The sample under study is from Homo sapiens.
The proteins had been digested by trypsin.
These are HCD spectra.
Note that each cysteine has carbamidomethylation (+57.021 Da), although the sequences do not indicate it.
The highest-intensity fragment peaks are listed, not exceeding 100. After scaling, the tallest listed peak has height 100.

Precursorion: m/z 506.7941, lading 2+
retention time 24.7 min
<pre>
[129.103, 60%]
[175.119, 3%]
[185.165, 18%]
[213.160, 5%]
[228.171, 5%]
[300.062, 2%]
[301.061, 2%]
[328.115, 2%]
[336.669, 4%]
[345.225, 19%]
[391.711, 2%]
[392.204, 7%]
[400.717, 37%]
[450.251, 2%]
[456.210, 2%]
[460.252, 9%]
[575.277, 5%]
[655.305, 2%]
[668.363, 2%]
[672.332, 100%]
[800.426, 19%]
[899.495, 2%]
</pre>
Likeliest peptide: LVKPDDIGR (confidence 0.99)
Modified residues: none
Calculated monoisotopic mass: 1011.5713 Da
Error: +2.3 ppm
Protein match: F-box only protein 5 (FBXO5, Q9UKT4)
Protein positions: 62-70
Species: Homo sapiens
Residues the ladder does not order: I7-G8
Identified fragments:
175.119 → y1
345.225 → y3
460.252 → y4
575.277 → y5
672.332 → y6
336.669 → y6^2
800.426 → y7
400.717 → y7^2
899.495 → y8
450.251 → y8^2
213.160 → b2
668.363 → b6
655.305 → y6-NH3
391.711 → y7-H2O^2
392.204 → y7-NH3^2
185.165 → a2
228.171 → int VK
328.115 → int PDD
456.210 → int KPDD